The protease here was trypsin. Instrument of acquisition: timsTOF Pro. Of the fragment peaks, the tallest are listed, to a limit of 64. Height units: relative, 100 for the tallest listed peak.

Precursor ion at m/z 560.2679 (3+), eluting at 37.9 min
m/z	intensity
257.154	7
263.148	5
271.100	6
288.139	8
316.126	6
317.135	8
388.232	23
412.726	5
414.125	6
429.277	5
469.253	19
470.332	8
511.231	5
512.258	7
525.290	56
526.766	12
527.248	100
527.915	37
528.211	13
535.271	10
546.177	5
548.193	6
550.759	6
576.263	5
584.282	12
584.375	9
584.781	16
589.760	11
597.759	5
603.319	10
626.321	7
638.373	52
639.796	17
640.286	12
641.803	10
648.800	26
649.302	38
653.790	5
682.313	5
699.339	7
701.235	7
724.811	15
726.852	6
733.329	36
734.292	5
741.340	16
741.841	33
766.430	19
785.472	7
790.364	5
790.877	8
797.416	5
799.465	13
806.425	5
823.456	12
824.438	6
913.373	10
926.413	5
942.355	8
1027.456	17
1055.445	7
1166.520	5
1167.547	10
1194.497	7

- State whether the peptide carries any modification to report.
  No, nothing to report.

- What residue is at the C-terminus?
  R, that is, arginine.

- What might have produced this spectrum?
  VPWEDDNGQIHVNR
Estimated confidence: 0.99
Next best: none

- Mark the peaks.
  263.148 -> y4^2+, 388.232 -> y3, 469.253 -> y8^2+, 512.258 -> b4, 525.290 -> y4, 526.766 -> y9^2+, 527.248 -> y13^3+, 528.211 -> int PWED, 584.282 -> y10^2+, 584.781 -> y10^2+ isotope, 638.373 -> y5, 639.796 -> y11-H2O^2+, 640.286 -> y11-NH3^2+, 648.800 -> y11^2+, 649.302 -> y11^2+ isotope, 733.329 -> y12-NH3^2+, 741.841 -> y12^2+, 766.430 -> y6, 790.364 -> y13^2+, 806.425 -> y7-NH3, 823.456 -> y7, 913.373 -> b8, 1167.547 -> y10